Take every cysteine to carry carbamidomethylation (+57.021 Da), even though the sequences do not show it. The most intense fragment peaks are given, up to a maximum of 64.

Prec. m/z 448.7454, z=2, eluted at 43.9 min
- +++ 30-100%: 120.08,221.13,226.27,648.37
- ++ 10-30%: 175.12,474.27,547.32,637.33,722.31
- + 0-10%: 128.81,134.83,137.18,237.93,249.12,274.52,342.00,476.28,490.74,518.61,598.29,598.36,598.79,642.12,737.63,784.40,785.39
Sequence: TFTATSLR - firm
Calculated mass: 895.4763 Da; Intensity explained: 56%; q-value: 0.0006; Source protein: Uncharacterized protein (CHLRE_06g278169v5, A8J927); Location: 43-50; Species: Chlamydomonas reinhardtii; Order not fixed by the main ion series: T1-F2, T5-L7
What each peak is:
| m/z | ion |
|---|---|
| 120.08 | F immonium |
| 648.37 | y6 |
| 221.13 | a2 |
| 547.32 | y5 |
| 175.12 | y1 |
| 249.12 | b2 |
| 476.28 | y4 |

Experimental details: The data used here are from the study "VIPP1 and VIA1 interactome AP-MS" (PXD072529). Species in the dataset: Synechocystis sp. PCC 6803 and Chlamydomonas reinhardtii. The sample: extract: co-immunoprecipitation eluate, in-gel trypsin digest. Peptides were generated by digestion with trypsin. Ions fragmented via HCD.